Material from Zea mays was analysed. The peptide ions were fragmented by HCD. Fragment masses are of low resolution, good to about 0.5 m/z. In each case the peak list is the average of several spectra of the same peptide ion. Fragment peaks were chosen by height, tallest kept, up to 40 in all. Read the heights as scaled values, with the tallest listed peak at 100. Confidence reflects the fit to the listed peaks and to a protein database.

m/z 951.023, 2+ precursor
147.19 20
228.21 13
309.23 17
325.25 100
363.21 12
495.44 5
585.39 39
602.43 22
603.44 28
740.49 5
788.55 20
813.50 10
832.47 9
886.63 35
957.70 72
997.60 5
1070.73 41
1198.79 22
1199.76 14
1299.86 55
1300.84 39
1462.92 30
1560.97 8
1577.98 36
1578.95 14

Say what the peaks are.
y1 147.19, b3 325.25, b5-NH3 585.39, b5 602.43, y5 603.44, b7-H2O 813.50, y8 886.63, y9 957.70, b9-H2O 997.60, y10 1070.73, y11 1198.79, y11 13C 1199.76, y12 1299.86, y12 13C 1300.84, y13 1462.92

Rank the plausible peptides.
{"NPINYTQIAVLADDILK": 0.99}

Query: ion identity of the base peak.
The identity of the m/z 325.25 peak is b3: the first 3 residues (NPI), charge 1+.

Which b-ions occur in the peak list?
b3 and b5.